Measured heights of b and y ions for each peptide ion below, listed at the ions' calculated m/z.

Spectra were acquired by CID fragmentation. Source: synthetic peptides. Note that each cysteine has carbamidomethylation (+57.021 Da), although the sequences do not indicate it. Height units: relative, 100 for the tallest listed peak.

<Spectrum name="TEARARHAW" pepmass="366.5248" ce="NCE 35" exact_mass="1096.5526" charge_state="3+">
<masses>434.238 447.239 498.760 411.720 205.097 231.098 276.134 343.191 413.193 685.374</masses>
<heights>100 44 36 25 13 10 10 2 2 1</heights>
<ann>"y7 2+" "b8 2+" "y8 2+" "b7 2+" "y1" "b2" "y2" "b6 2+" "y3" "b6"</ann>
</Spectrum>

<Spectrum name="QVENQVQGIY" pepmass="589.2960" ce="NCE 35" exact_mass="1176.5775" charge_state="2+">
<masses>883.427 579.314 826.405 996.511 698.347 480.245 182.081 352.187 599.278 821.415</masses>
<heights>100 55 50 50 36 32 18 14 14 5</heights>
<ann>"b8" "y5" "b7" "b9" "b6" "y4" "y1" "y3" "b5" "y7"</ann>
</Spectrum>

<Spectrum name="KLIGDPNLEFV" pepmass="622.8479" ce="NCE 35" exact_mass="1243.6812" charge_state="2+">
<masses>564.308 980.541 265.155 527.319 718.377 851.499 490.774 890.425 355.270 1127.609 394.197 1003.509 412.292 507.281 738.414 426.253</masses>
<heights>100 48 23 15 11 11 8 6 5 5 3 3 2 2 2 1</heights>
<ann>"b10 2+" "b9" "y2" "b5" "y6" "b8" "b9 2+" "y8" "b3" "b10" "y3" "y9" "b4" "y4" "b7" "b8 2+"</ann>
</Spectrum>

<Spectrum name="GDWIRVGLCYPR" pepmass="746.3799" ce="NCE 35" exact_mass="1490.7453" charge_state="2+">
<masses>660.356 765.371 864.440 1220.588 272.172 359.135 628.320 1057.525 567.316 595.266 708.350</masses>
<heights>100 7 6 4 2 2 2 2 1 1 1</heights>
<ann>"y10 2+" "y6" "y7" "b10" "y2" "b3" "b5" "b9" "y9 2+" "y4" "y5"</ann>
</Spectrum>

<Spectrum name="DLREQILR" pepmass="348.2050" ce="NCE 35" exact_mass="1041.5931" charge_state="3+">
<masses>407.748 288.203 201.147 401.287 321.664 229.118 378.206 175.119 642.321 329.698 385.219 193.113 257.635 434.748 464.290 514.262 529.346</masses>
<heights>100 31 30 19 14 11 7 5 5 4 3 2 2 2 2 2 1</heights>
<ann>"y6 2+" "y2" "y3 2+" "y3" "b5 2+" "b2" "b6 2+" "y1" "b5" "y5 2+" "b3" "b3 2+" "b4 2+" "b7 2+" "y7 2+" "b4" "y4"</ann>
</Spectrum>

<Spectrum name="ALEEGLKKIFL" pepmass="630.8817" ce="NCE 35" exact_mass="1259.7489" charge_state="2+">
<masses>982.593 538.821 565.334 279.170 818.550 869.509 474.300 520.349 595.363 648.444 613.319 947.592 491.800 1076.635 500.235 314.171 443.214 761.528 185.128 409.779 741.414 381.268 392.254 1129.662 371.211 435.258</masses>
<heights>100 87 76 59 51 42 38 33 33 31 27 27 25 20 19 11 11 11 9 9 6 4 4 4 2 2</heights>
<ann>"b9" "y9 2+" "b10 2+" "y2" "y7" "b8" "y8 2+" "y4" "y10 2+" "y5" "b6" "y8" "b9 2+" "y9" "b5" "b3" "b4" "y6" "b2" "y7 2+" "b7" "y6 2+" "y3" "b10" "b7 2+" "b8 2+"</ann>
</Spectrum>

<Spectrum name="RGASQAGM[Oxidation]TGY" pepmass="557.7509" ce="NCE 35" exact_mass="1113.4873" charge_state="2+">
<masses>775.352 467.214 876.399 500.258 933.421 340.150 571.295 239.103 438.703 544.207 615.244 182.081 628.316 487.186 372.199 743.303 830.335 285.167 388.179 214.130 901.372</masses>
<heights>100 77 63 55 45 44 42 26 26 24 22 17 15 10 8 6 6 5 5 1 1</heights>
<ann>"b8" "b10 2+" "b9" "b5" "b10" "y3" "b6" "y2" "b9 2+" "y5" "y6" "y1" "b7" "y4" "b4" "y7" "y8" "b3" "b8 2+" "b2" "y9"</ann>
</Spectrum>

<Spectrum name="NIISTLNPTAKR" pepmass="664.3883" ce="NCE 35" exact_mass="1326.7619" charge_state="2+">
<masses>550.825 987.558 572.352 686.394 1100.642 900.526 799.478 341.218 494.283 228.134 607.367 642.382 450.767 428.250 529.298 756.425 374.251 303.214 400.243 475.299 1153.658</masses>
<heights>100 91 51 51 48 42 29 19 17 15 14 7 5 4 4 4 3 2 2 2 1</heights>
<ann>"y10 2+" "y9" "y5" "y6" "y10" "y8" "y7" "b3" "y9 2+" "b2" "y11 2+" "b6" "y8 2+" "b4" "b5" "b7" "y3" "y2" "y7 2+" "y4" "b11"</ann>
</Spectrum>

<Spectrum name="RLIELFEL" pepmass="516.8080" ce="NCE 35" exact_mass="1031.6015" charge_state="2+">
<masses>451.261 901.514 772.472 625.403 408.213 386.739 261.145 383.277 650.340 512.319 270.192</masses>
<heights>100 80 65 42 20 16 14 9 6 2 1</heights>
<ann>"b7 2+" "b7" "b6" "b5" "y3" "b6 2+" "y2" "b3" "y5" "b4" "b2"</ann>
</Spectrum>

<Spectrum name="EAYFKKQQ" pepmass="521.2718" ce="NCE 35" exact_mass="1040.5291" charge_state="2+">
<masses>421.232 456.751 678.393 531.325 403.230 895.467 841.457 767.409 339.700 364.150 448.237 201.087 511.219 275.135 320.160 912.494 639.314</masses>
<heights>100 81 52 32 28 27 20 17 15 13 13 10 9 6 3 3 2</heights>
<ann>"y6 2+" "y7 2+" "y5" "y4" "y3" "b7" "y6" "b6" "y5 2+" "b3" "b7 2+" "b2" "b4" "y2" "b5 2+" "y7" "b5"</ann>
</Spectrum>